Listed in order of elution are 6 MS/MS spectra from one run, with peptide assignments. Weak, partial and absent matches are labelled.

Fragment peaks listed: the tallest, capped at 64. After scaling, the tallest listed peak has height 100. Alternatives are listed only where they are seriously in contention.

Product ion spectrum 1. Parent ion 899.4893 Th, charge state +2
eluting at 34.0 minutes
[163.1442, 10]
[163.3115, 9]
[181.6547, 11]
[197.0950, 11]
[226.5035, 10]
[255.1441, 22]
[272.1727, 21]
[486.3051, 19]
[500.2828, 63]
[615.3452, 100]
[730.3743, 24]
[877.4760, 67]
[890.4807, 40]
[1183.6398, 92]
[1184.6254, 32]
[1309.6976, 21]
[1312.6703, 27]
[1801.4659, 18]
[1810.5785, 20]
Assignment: VTQEIIDRLN[Deamidated]EITPR, probable, 90%
Monoisotopic mass: 1796.9632 Da
Fragment annotation: 255.1441 y(2)-NH3 | 272.1727 y(2) | 486.3051 y(4) | 500.2828 y(8) 2+ | 615.3452 y(5) | 730.3743 y(6) | 890.4807 prec-H2O 2+ | 1183.6398 b(10) | 1312.6703 b(11)

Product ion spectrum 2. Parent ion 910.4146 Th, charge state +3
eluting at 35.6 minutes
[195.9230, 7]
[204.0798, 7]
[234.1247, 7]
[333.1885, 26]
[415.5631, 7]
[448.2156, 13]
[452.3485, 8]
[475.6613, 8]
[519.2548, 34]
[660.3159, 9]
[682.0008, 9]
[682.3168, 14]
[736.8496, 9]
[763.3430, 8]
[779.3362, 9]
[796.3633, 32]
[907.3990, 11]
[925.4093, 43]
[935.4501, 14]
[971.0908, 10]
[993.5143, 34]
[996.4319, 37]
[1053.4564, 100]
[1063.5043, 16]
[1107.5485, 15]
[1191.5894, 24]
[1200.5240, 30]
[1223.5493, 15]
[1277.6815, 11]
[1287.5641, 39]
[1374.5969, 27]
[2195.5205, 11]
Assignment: GIIC[Carbamidomethyl]AYKQEQYSSFGAENYADASR isolated at M+1, confident, 98%
Monoisotopic mass: 2727.2235 Da
Fragment annotation: 333.1885 y(3) | 448.2156 y(4) | 519.2548 y(5) | 660.3159 b(6)-H2O | 682.3168 y(6) | 779.3362 y(7)-NH3 | 796.3633 y(7) | 907.3990 y(8)-H2O | 925.4093 y(8) | 996.4319 y(9) | 1053.4564 y(10) | 1063.5043 b(9) | 1191.5894 b(10) | 1200.5240 y(11) | 1287.5641 y(12) | 1374.5969 y(13)

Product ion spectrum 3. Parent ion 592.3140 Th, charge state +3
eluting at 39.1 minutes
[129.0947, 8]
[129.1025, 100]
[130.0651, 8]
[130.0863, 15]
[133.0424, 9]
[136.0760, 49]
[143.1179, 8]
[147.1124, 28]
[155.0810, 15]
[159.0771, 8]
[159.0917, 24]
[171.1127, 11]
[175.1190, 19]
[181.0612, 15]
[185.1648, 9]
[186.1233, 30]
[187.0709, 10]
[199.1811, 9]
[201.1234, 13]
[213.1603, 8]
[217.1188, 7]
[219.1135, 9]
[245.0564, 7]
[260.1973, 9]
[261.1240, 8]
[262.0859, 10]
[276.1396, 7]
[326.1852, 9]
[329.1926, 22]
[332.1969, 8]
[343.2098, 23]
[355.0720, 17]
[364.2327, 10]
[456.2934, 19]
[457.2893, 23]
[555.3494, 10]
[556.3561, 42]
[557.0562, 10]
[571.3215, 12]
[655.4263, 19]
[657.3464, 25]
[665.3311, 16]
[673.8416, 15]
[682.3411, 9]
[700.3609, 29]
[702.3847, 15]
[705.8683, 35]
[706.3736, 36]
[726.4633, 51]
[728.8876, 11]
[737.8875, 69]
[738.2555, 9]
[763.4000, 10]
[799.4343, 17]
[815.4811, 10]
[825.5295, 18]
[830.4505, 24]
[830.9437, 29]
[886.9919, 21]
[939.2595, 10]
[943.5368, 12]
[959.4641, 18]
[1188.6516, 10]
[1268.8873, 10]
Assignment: KLVVDM[Oxidation]IC[Carbamidomethyl]VEDLPAR isolated at M+1, confident, 99%
Monoisotopic mass: 1772.9165 Da
Fragment annotation: 133.0424 imm C(cam) | 175.1190 y(1) | 326.1852 y(3)-NH3 | 343.2098 y(3) | 456.2934 y(4) | 555.3494 b(5) | 556.3561 b(5) 13C | 571.3215 y(5) | 700.3609 y(6) | 702.3847 b(6) | 799.4343 y(7) | 815.4811 b(7) | 959.4641 y(8)

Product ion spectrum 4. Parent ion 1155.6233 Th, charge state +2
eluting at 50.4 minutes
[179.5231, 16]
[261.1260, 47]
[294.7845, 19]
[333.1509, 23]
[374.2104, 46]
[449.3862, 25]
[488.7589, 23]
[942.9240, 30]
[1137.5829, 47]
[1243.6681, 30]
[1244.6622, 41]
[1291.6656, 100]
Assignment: M[Oxidation]ILVTTETIPGKDFEALGMVK isolated at M+1, possible, 60%
Fragment annotation: 261.1260 b(2) | 374.2104 b(3) | 1137.5829 y(10) | 1291.6656 y(12)

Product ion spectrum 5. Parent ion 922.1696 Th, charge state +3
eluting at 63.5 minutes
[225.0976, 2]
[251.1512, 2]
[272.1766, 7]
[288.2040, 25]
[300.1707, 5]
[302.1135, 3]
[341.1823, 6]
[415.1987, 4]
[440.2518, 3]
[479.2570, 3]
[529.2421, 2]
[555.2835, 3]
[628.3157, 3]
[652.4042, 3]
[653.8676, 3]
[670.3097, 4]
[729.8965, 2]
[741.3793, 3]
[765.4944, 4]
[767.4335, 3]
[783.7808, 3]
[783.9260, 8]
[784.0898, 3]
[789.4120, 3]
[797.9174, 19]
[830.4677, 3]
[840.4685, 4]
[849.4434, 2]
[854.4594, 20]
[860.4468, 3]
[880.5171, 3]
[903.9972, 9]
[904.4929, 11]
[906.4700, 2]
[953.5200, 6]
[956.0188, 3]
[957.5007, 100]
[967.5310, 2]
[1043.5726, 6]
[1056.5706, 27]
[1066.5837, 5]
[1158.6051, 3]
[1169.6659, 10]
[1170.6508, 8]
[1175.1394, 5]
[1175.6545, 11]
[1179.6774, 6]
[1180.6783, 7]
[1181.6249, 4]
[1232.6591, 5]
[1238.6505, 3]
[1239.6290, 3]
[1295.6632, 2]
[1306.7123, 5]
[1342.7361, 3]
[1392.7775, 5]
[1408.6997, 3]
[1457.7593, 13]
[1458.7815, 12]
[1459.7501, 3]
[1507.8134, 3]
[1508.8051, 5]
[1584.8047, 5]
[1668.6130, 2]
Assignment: LWDPDKVVLIYDHLVPASAVEDIR isolated at M+1, confident, 99%
Monoisotopic mass: 2762.4643 Da
Fragment annotation: 251.1512 HL internal | 272.1766 a(2) | 288.2040 y(2) | 300.1707 b(2) | 302.1135 WD internal | 341.1823 PDK internal | 415.1987 b(3) | 440.2518 PDKV internal | 479.2570 y(9) 2+ | 529.2421 IYDH internal | 652.4042 PDKVVL internal | 653.8676 y(12) 2+ | 789.4120 y(7) | 797.9174 b(13) 2+ | 849.4434 y(15) 2+ | 854.4594 b(14) 2+ | 860.4468 y(8) | 903.9972 b(15) 2+ | 904.4929 b(15) 2+ 13C | 953.5200 b(8) | 957.5007 y(9) | 1056.5706 y(10) | 1066.5837 b(9) | 1169.6659 y(11) | 1175.1394 y(21) 2+ | 1179.6774 b(10) | 1180.6783 b(10) 13C | 1232.6591 y(22) 2+ | 1238.6505 b(22) 2+ | 1306.7123 y(12) | 1342.7361 b(11) | 1457.7593 b(12) | 1584.8047 y(14)

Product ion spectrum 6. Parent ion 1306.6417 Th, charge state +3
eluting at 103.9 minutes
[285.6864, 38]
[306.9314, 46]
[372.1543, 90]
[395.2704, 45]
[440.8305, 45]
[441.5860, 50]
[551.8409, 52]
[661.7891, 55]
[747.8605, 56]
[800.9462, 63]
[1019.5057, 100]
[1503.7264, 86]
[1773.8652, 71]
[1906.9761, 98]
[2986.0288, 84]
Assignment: NEQFQTYVAEVADQALTTGAADIEAFLAEESKAEAGK isolated at M+2, possible, 55%
Fragment annotation: 372.1543 b(3) | 1019.5057 y(10) | 1906.9761 y(19)

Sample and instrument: Species listed for the study: Anaerostipes caccae and Pseudoramibacter alactolyticus. Sample details: material: cells; time: mid-exponential phase. Proteins were cut into peptides with trypsin. Setup: Q Exactive, HCD.